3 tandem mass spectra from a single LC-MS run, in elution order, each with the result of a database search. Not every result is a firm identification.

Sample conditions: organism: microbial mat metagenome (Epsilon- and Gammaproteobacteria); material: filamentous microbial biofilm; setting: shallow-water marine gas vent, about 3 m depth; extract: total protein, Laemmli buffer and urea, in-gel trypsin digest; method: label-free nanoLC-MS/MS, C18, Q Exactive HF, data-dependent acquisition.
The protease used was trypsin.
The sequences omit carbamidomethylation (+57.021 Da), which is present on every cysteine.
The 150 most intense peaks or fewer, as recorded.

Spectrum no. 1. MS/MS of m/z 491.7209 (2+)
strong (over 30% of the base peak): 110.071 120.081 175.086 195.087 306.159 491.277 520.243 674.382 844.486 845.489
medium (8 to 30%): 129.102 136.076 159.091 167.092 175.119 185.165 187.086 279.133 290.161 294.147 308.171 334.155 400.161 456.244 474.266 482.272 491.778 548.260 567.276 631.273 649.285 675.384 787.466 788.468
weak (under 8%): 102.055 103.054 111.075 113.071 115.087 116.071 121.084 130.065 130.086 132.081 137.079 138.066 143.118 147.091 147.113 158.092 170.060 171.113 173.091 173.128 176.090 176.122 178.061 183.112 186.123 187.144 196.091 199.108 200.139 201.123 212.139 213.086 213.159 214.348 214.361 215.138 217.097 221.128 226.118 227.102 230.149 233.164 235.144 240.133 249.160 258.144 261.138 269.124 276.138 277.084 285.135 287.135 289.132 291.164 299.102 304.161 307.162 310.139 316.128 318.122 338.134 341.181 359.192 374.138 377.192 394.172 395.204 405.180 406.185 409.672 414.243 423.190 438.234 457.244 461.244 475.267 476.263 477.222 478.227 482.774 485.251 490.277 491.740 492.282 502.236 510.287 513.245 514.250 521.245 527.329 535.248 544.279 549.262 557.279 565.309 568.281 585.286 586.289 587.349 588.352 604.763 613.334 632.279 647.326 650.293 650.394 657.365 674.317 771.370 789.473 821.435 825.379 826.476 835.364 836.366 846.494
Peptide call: FWEPEM[Oxidation]K (95%)
Precursor error: +0.7 ppm
Matched intensity: 26%
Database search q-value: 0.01
Assigned peaks: {"102.06": "immonium E", "120.08": "immonium F", "121.08": "immonium F 13C", "129.10": "y1-H2O", "130.09": "y1-NH3", "147.11": "y1", "159.09": "immonium W", "230.15": "y2-CH4SO", "276.14": "y2-H2O", "294.15": "y2", "306.16": "a2", "307.16": "a2 13C", "334.16": "b2", "359.19": "y3-CH4SO", "374.14": "int PEM[Oxidation]", "405.18": "y3-H2O", "406.19": "y3-H2O 13C", "409.67": "y6-NH3 2+", "423.19": "y3", "456.24": "y4-CH4SO", "457.24": "y4-CH4SO 13C", "502.24": "y4-H2O", "520.24": "y4", "521.25": "y4 13C", "585.29": "y5-CH4SO", "586.29": "y5-CH4SO 13C", "631.27": "y5-H2O", "632.28": "y5-H2O 13C", "649.29": "y5", "650.29": "y5 13C", "771.37": "y6-CH4SO", "835.36": "y6", "836.37": "y6 13C"}

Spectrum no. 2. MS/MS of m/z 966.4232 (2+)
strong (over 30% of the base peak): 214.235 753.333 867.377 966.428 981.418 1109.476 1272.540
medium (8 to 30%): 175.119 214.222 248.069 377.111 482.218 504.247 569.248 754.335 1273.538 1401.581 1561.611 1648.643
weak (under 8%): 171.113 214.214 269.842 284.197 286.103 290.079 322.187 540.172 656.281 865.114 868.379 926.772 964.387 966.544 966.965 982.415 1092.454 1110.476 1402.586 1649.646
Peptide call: not identified

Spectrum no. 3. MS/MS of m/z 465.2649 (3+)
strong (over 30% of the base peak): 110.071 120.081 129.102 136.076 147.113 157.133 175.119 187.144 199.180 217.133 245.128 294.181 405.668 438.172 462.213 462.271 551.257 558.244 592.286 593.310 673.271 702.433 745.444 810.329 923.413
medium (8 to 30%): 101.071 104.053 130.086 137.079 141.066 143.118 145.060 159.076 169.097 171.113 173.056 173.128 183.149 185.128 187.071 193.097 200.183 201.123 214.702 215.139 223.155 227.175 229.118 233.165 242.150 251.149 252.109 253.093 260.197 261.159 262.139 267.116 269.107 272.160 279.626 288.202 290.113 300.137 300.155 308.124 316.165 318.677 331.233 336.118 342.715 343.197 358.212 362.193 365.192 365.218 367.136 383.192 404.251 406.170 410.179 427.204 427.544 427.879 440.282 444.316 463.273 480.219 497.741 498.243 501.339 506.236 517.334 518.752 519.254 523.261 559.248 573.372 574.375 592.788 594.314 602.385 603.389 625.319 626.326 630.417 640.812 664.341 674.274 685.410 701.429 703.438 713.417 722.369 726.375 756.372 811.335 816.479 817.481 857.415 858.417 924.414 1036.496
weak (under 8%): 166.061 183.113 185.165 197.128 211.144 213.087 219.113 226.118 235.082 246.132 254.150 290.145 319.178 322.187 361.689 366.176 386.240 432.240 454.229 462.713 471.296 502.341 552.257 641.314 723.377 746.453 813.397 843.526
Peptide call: ADNHILQTGLALK (99%)
Precursor error: +0.3 ppm
Matched intensity: 18%
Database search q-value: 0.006
Assigned peaks: {"101.07": "immonium Q", "110.07": "immonium H", "129.10": "y1-H2O", "130.09": "y1-NH3", "147.11": "y1", "159.08": "a2", "187.07": "b2", "260.20": "y2", "331.23": "y3", "410.18": "a4", "438.17": "b4", "444.32": "y4", "501.34": "y5", "502.34": "y5 13C", "523.26": "a5", "551.26": "b5", "552.26": "b5 13C", "602.39": "y6", "603.39": "y6 13C", "664.34": "b6", "713.42": "y7-NH3", "843.53": "y8"}